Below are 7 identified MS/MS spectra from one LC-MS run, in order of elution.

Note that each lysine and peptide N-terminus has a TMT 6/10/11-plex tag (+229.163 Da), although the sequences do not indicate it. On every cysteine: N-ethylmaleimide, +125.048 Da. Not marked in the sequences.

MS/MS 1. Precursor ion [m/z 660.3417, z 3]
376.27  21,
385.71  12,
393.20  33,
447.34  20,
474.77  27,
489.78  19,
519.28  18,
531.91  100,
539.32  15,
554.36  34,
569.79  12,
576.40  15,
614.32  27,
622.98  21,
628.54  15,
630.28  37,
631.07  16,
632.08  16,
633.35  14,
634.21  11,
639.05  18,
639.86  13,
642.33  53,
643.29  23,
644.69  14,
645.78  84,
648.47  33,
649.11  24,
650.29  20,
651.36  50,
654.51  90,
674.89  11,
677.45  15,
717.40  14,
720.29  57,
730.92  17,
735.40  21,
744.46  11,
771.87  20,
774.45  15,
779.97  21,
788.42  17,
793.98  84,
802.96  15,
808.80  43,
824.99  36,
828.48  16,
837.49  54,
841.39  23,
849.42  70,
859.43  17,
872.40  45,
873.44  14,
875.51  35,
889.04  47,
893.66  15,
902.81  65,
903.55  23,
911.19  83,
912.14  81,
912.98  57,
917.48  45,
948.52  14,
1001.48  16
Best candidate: TTSPTAESVRPTESMR
Reliability: 0.99
What each peak is:
376.27  21 ?,
385.71  12 ?,
393.20  33 y3,
447.34  20 ?,
474.77  27 ?,
489.78  19 ?,
519.28  18 b3,
531.91  100 y9++,
539.32  15 ?,
554.36  34 ?,
569.79  12 ?,
576.40  15 ?,
614.32  27 ?,
622.98  21 ?,
628.54  15 ?,
630.28  37 b10++,
631.07  16 ?,
632.08  16 y11++,
633.35  14 ?,
634.21  11 ?,
639.05  18 ?,
639.86  13 ?,
642.33  53 ?,
643.29  23 ?,
644.69  14 ?,
645.78  84 ?,
648.47  33 ?,
649.11  24 ?,
650.29  20 ?,
651.36  50 ?,
654.51  90 prec-H2O+++,
674.89  11 ?,
677.45  15 ?,
717.40  14 b5,
720.29  57 y6,
730.92  17 y13++,
735.40  21 ?,
744.46  11 ?,
771.87  20 ?,
774.45  15 y14++,
779.97  21 ?,
788.42  17 b6,
793.98  84 b13++,
802.96  15 ?,
808.80  43 ?,
824.99  36 y15++,
828.48  16 ?,
837.49  54 b14++,
841.39  23 ?,
849.42  70 ?,
859.43  17 y7-NH3,
872.40  45 ?,
873.44  14 ?,
875.51  35 ?,
889.04  47 ?,
893.66  15 ?,
902.81  65 b15++,
903.55  23 ?,
911.19  83 ?,
912.14  81 ?,
912.98  57 ?,
917.48  45 b7,
948.52  14 ?,
1001.48  16 ?

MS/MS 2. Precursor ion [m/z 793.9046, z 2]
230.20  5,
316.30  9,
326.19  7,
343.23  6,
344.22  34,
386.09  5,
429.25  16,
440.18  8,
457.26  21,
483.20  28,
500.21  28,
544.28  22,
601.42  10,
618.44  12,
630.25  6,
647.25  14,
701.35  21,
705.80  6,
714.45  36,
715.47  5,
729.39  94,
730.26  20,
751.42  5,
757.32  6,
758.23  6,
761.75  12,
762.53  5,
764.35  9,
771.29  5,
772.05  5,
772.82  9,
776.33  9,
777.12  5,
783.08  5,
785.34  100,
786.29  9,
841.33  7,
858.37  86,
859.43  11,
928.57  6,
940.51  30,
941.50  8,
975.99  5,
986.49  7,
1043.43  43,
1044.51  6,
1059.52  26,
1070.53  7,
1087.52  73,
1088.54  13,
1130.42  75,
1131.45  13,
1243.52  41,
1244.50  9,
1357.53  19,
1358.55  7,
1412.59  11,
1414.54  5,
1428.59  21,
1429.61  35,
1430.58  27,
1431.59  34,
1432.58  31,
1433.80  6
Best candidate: NLSGQPNFPCR
Reliability: 0.99
What each peak is:
230.20  5 ?,
316.30  9 a1,
326.19  7 ?,
343.23  6 ?,
344.22  34 b1,
386.09  5 y2-NH3,
429.25  16 a2,
440.18  8 b2-NH3,
457.26  21 b2,
483.20  28 y3-NH3,
500.21  28 y3,
544.28  22 b3,
601.42  10 b4,
618.44  12 ?,
630.25  6 y4-NH3,
647.25  14 y4,
701.35  21 a5,
705.80  6 ?,
714.45  36 ?,
715.47  5 ?,
729.39  94 b5,
730.26  20 b5 iso1,
751.42  5 ?,
757.32  6 ?,
758.23  6 ?,
761.75  12 ?,
762.53  5 ?,
764.35  9 ?,
771.29  5 ?,
772.05  5 ?,
772.82  9 ?,
776.33  9 ?,
777.12  5 ?,
783.08  5 ?,
785.34  100 prec-H2O++,
786.29  9 ?,
841.33  7 y6-NH3,
858.37  86 y6,
859.43  11 y6 iso1,
928.57  6 ?,
940.51  30 b7,
941.50  8 b7 iso1,
975.99  5 ?,
986.49  7 y7,
1043.43  43 y8,
1044.51  6 y8 iso1,
1059.52  26 a8,
1070.53  7 b8-NH3,
1087.52  73 b8,
1088.54  13 b8 iso1,
1130.42  75 y9,
1131.45  13 y9 iso1,
1243.52  41 y10,
1244.50  9 y10 iso1,
1357.53  19 ?,
1358.55  7 ?,
1412.59  11 b10,
1414.54  5 ?,
1428.59  21 ?,
1429.61  35 ?,
1430.58  27 ?,
1431.59  34 ?,
1432.58  31 ?,
1433.80  6 ?

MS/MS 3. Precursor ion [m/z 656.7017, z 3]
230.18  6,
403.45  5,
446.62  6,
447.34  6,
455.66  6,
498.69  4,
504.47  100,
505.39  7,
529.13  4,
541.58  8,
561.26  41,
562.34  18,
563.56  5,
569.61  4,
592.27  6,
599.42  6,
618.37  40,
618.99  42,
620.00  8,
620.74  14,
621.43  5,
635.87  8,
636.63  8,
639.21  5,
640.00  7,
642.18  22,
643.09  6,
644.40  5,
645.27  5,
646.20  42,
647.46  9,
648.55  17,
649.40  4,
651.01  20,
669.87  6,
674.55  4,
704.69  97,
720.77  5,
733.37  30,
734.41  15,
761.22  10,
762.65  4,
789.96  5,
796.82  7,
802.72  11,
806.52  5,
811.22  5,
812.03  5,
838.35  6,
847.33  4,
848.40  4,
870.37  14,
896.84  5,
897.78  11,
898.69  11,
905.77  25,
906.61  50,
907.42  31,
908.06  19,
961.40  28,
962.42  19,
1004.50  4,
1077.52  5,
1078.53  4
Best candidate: FKASDLDGDLTATR
Reliability: 0.99
What each peak is:
230.18  6 ?,
403.45  5 ?,
446.62  6 ?,
447.34  6 ?,
455.66  6 ?,
498.69  4 ?,
504.47  100 b5++,
505.39  7 ?,
529.13  4 ?,
541.58  8 ?,
561.26  41 y5,
562.34  18 y5 iso1,
563.56  5 ?,
569.61  4 ?,
592.27  6 ?,
599.42  6 ?,
618.37  40 ?,
618.99  42 ?,
620.00  8 ?,
620.74  14 ?,
621.43  5 ?,
635.87  8 ?,
636.63  8 ?,
639.21  5 ?,
640.00  7 ?,
642.18  22 ?,
643.09  6 ?,
644.40  5 ?,
645.27  5 ?,
646.20  42 ?,
647.46  9 ?,
648.55  17 ?,
649.40  4 ?,
651.01  20 prec-H2O+++,
669.87  6 ?,
674.55  4 ?,
704.69  97 b9++,
720.77  5 ?,
733.37  30 y7,
734.41  15 ?,
761.22  10 b10++,
762.65  4 ?,
789.96  5 ?,
796.82  7 ?,
802.72  11 b11-H2O++ or b11-NH3++,
806.52  5 ?,
811.22  5 ?,
812.03  5 ?,
838.35  6 ?,
847.33  4 ?,
848.40  4 ?,
870.37  14 ?,
896.84  5 ?,
897.78  11 b13++,
898.69  11 ?,
905.77  25 ?,
906.61  50 ?,
907.42  31 ?,
908.06  19 ?,
961.40  28 y9,
962.42  19 y9 iso1,
1004.50  4 ?,
1077.52  5 ?,
1078.53  4 ?

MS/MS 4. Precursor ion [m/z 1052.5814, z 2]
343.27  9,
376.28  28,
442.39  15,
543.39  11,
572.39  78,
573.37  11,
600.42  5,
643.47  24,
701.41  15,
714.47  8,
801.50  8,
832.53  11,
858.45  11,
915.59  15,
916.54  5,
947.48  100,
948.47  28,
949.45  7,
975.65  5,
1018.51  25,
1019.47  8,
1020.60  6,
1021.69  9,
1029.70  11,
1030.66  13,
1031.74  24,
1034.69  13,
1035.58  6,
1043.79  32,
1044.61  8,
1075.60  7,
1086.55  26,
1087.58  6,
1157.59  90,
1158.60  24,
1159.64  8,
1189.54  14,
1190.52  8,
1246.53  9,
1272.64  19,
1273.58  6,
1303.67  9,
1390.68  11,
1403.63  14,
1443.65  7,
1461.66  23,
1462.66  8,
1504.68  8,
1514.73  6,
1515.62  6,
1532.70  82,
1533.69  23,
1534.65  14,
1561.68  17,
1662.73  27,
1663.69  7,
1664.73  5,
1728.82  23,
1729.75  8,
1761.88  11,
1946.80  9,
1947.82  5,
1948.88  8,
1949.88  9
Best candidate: LVTGTMDAGNGGSAAPVK
Reliability: 0.99
What each peak is:
343.27  9 b1,
376.28  28 y1,
442.39  15 b2,
543.39  11 b3,
572.39  78 y3,
573.37  11 y3 iso1,
600.42  5 b4,
643.47  24 y4,
701.41  15 b5,
714.47  8 y5,
801.50  8 y6,
832.53  11 b6,
858.45  11 y7,
915.59  15 y8,
916.54  5 y8 iso1,
947.48  100 b7,
948.47  28 b7 iso1,
949.45  7 ?,
975.65  5 ?,
1018.51  25 b8,
1019.47  8 b8 iso1,
1020.60  6 ?,
1021.69  9 ?,
1029.70  11 y9,
1030.66  13 ?,
1031.74  24 ?,
1034.69  13 ?,
1035.58  6 ?,
1043.79  32 prec-H2O++,
1044.61  8 ?,
1075.60  7 b9,
1086.55  26 y10,
1087.58  6 y10 iso1,
1157.59  90 y11,
1158.60  24 y11 iso1,
1159.64  8 ?,
1189.54  14 b10,
1190.52  8 b10 iso1,
1246.53  9 b11,
1272.64  19 y12,
1273.58  6 y12 iso1,
1303.67  9 b12,
1390.68  11 b13,
1403.63  14 y13,
1443.65  7 b14-H2O,
1461.66  23 b14,
1462.66  8 b14 iso1,
1504.68  8 ?,
1514.73  6 b15-H2O,
1515.62  6 b15-NH3,
1532.70  82 b15,
1533.69  23 b15 iso1,
1534.65  14 ?,
1561.68  17 y15,
1662.73  27 y16,
1663.69  7 y16 iso1,
1664.73  5 ?,
1728.82  23 b17,
1729.75  8 b17 iso1,
1761.88  11 y17,
1946.80  9 ?,
1947.82  5 ?,
1948.88  8 ?,
1949.88  9 ?

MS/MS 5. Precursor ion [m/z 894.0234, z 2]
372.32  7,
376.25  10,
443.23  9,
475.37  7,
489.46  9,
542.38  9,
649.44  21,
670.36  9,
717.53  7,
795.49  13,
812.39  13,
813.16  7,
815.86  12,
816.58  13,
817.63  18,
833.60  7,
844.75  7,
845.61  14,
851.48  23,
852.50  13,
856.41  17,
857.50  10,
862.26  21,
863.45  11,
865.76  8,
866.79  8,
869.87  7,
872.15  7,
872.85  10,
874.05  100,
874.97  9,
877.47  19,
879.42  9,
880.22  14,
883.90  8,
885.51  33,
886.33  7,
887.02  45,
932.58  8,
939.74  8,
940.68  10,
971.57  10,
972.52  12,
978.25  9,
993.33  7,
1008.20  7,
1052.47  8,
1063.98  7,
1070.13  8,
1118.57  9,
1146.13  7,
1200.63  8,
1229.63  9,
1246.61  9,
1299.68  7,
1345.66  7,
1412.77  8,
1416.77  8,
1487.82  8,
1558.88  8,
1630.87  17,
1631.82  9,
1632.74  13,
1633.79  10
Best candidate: AAAVQADDVEVLK
Reliability: 0.90
What each peak is:
372.32  7 b2,
376.25  10 y1,
443.23  9 b3,
475.37  7 ?,
489.46  9 y2,
542.38  9 b4,
649.44  21 ?,
670.36  9 b5,
717.53  7 y4,
795.49  13 ?,
812.39  13 ?,
813.16  7 ?,
815.86  12 ?,
816.58  13 y5,
817.63  18 ?,
833.60  7 ?,
844.75  7 ?,
845.61  14 ?,
851.48  23 ?,
852.50  13 ?,
856.41  17 b7,
857.50  10 b7 iso1,
862.26  21 ?,
863.45  11 ?,
865.76  8 ?,
866.79  8 ?,
869.87  7 ?,
872.15  7 ?,
872.85  10 ?,
874.05  100 ?,
874.97  9 ?,
877.47  19 ?,
879.42  9 ?,
880.22  14 ?,
883.90  8 ?,
885.51  33 prec-H2O++,
886.33  7 ?,
887.02  45 ?,
932.58  8 ?,
939.74  8 ?,
940.68  10 ?,
971.57  10 b8,
972.52  12 ?,
978.25  9 ?,
993.33  7 ?,
1008.20  7 ?,
1052.47  8 b9-H2O,
1063.98  7 ?,
1070.13  8 ?,
1118.57  9 ?,
1146.13  7 ?,
1200.63  8 ?,
1229.63  9 ?,
1246.61  9 ?,
1299.68  7 ?,
1345.66  7 ?,
1412.77  8 ?,
1416.77  8 ?,
1487.82  8 ?,
1558.88  8 ?,
1630.87  17 ?,
1631.82  9 ?,
1632.74  13 ?,
1633.79  10 ?

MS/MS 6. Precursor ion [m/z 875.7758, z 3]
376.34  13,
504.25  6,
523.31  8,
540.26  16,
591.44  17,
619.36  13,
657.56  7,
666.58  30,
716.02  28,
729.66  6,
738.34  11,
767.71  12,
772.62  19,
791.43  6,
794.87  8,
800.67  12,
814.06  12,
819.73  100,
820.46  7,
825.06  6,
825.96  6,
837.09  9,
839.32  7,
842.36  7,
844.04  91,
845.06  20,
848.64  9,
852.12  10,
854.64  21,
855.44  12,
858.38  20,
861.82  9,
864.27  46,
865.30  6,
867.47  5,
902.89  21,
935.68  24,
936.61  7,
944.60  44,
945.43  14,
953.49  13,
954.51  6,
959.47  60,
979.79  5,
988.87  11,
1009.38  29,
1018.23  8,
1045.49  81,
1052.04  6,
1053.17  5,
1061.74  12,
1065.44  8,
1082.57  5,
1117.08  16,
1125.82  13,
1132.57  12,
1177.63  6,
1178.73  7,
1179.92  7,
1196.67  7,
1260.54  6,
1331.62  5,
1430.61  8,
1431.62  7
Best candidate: SDSSPEENGQAVLENTFSQK
Reliability: 0.99
What each peak is:
376.34  13 y1,
504.25  6 y2,
523.31  8 ?,
540.26  16 ?,
591.44  17 y3,
619.36  13 ?,
657.56  7 b11-H2O++,
666.58  30 b11++,
716.02  28 b12++,
729.66  6 ?,
738.34  11 y4,
767.71  12 ?,
772.62  19 b13++,
791.43  6 ?,
794.87  8 ?,
800.67  12 ?,
814.06  12 ?,
819.73  100 ?,
820.46  7 ?,
825.06  6 ?,
825.96  6 ?,
837.09  9 b14++,
839.32  7 ?,
842.36  7 ?,
844.04  91 ?,
845.06  20 ?,
848.64  9 ?,
852.12  10 ?,
854.64  21 ?,
855.44  12 ?,
858.38  20 ?,
861.82  9 ?,
864.27  46 ?,
865.30  6 ?,
867.47  5 ?,
902.89  21 ?,
935.68  24 b16-H2O++ or y6-H2O,
936.61  7 ?,
944.60  44 b16++,
945.43  14 ?,
953.49  13 y6,
954.51  6 y6 iso1,
959.47  60 ?,
979.79  5 ?,
988.87  11 ?,
1009.38  29 ?,
1018.23  8 b17++,
1045.49  81 ?,
1052.04  6 ?,
1053.17  5 ?,
1061.74  12 b18++,
1065.44  8 ?,
1082.57  5 y7,
1117.08  16 ?,
1125.82  13 b19++,
1132.57  12 b9,
1177.63  6 y8-H2O,
1178.73  7 y8-NH3,
1179.92  7 ?,
1196.67  7 ?,
1260.54  6 b10,
1331.62  5 b11,
1430.61  8 b12,
1431.62  7 b12 iso1

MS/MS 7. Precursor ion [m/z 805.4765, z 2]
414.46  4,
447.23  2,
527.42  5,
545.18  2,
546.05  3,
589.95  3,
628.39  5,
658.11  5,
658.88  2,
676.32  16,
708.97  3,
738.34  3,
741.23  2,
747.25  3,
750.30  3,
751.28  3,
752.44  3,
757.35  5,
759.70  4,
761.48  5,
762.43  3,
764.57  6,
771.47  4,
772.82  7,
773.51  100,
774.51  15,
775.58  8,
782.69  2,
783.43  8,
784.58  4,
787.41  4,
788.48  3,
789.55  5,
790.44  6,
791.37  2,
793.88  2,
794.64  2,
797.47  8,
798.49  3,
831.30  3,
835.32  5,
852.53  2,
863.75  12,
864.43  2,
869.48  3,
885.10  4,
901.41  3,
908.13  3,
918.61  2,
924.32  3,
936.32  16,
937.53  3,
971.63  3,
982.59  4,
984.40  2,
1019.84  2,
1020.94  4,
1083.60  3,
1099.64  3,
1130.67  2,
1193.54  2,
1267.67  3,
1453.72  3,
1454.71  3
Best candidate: LALTFPSQM[+15.9949]K
Reliability: 0.90
What each peak is:
414.46  4 b2,
447.23  2 ?,
527.42  5 b3,
545.18  2 ?,
546.05  3 ?,
589.95  3 ?,
628.39  5 b4,
658.11  5 ?,
658.88  2 ?,
676.32  16 ?,
708.97  3 ?,
738.34  3 y4,
741.23  2 ?,
747.25  3 ?,
750.30  3 ?,
751.28  3 ?,
752.44  3 ?,
757.35  5 ?,
759.70  4 ?,
761.48  5 ?,
762.43  3 ?,
764.57  6 ?,
771.47  4 ?,
772.82  7 ?,
773.51  100 ?,
774.51  15 ?,
775.58  8 ?,
782.69  2 ?,
783.43  8 ?,
784.58  4 ?,
787.41  4 ?,
788.48  3 ?,
789.55  5 ?,
790.44  6 ?,
791.37  2 ?,
793.88  2 ?,
794.64  2 ?,
797.47  8 ?,
798.49  3 ?,
831.30  3 ?,
835.32  5 ?,
852.53  2 ?,
863.75  12 ?,
864.43  2 ?,
869.48  3 ?,
885.10  4 ?,
901.41  3 ?,
908.13  3 ?,
918.61  2 ?,
924.32  3 ?,
936.32  16 ?,
937.53  3 ?,
971.63  3 ?,
982.59  4 y6,
984.40  2 ?,
1019.84  2 ?,
1020.94  4 ?,
1083.60  3 y7,
1099.64  3 ?,
1130.67  2 ?,
1193.54  2 ?,
1267.67  3 y9,
1453.72  3 ?,
1454.71  3 ?

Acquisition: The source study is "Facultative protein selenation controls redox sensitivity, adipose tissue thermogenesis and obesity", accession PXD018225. The material is from Mus musculus. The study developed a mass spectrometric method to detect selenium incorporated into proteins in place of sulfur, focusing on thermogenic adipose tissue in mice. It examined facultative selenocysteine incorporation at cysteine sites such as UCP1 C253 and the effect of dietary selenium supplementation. Cleavage enzyme: trypsin. Instrument: LTQ Orbitrap Velos, CID. Fragments were measured at unit resolution, so match them within 0.5 m/z.